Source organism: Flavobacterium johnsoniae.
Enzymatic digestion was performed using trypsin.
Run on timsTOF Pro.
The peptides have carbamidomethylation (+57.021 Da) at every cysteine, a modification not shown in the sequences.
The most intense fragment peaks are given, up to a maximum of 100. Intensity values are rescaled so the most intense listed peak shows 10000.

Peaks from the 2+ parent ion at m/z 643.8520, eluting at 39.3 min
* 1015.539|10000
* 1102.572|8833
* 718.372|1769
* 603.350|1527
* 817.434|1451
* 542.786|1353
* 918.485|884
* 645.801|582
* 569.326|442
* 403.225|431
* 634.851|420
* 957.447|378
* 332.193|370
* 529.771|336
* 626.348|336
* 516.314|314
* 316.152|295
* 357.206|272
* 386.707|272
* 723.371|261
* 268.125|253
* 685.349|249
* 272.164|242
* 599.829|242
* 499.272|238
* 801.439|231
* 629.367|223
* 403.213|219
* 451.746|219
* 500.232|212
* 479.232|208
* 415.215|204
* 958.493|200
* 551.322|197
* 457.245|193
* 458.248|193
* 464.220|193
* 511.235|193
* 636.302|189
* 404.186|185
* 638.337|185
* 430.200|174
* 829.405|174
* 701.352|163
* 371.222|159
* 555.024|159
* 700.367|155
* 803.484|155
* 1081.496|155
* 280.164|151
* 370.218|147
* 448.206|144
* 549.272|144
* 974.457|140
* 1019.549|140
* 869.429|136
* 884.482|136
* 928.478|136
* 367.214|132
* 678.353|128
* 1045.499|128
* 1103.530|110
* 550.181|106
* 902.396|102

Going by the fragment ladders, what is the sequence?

The neutral mass is 1285.689 Da for the 2+ precursor at m/z 643.8520.

y series | from C-terminus | start H2O + H+ (19.018):
y 332.193: +313.175 = residues not identified by this step
y 403.225: +71.032 = A
y 516.314: +113.089 = L/I
y 603.350: +87.036 = S
y 718.372: +115.022 = D
y 817.434: +99.062 = V
y 918.485: +101.051 = T
y 1015.539: +97.054 = P
y 1102.572: +87.033 = S
MH+ - last y ion: 184.12 = maybe A + L/I; order not shown

b fragments, read from the N-terminus, starting with one proton (1.007):
b 272.164: +271.157 = residues not identified by this step
b 569.326: +297.162 = residues not identified by this step
b 884.482: +315.156 = residues not identified by this step

That gives [184.12]SPTVDSLA[313.175]; these steps do not settle the rest. Leu and Ile weigh the same, so both are written L.

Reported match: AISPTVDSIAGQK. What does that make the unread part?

184.12 Da is AI, whose residues add up to 184.121.
313.175 Da is GQK, whose residues add up to 313.175.
Total: 1285.688 Da calculated, 1285.689 Da from the precursor.

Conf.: near certain, 99%
Fragment annotation: y3 = 332.193, y4 = 403.225, y5 = 516.314, y6 = 603.350, y7 = 718.372, y8 = 817.434, y9 = 918.485, y10 = 1015.539, y11 = 1102.572, b3 = 272.164, b6 = 569.326, b9 = 884.482, y7-H2O = 700.367, y7-NH3 = 701.352, y10-H2O^2+ = 499.272, y11-H2O^2+ = 542.786, y12-NH3^2+ = 599.829, b6-H2O = 551.322, precursor-H2O^2+ = 634.851, internal-TVD = 316.152, internal-VDSI = 415.215, internal-PTVDS = 500.232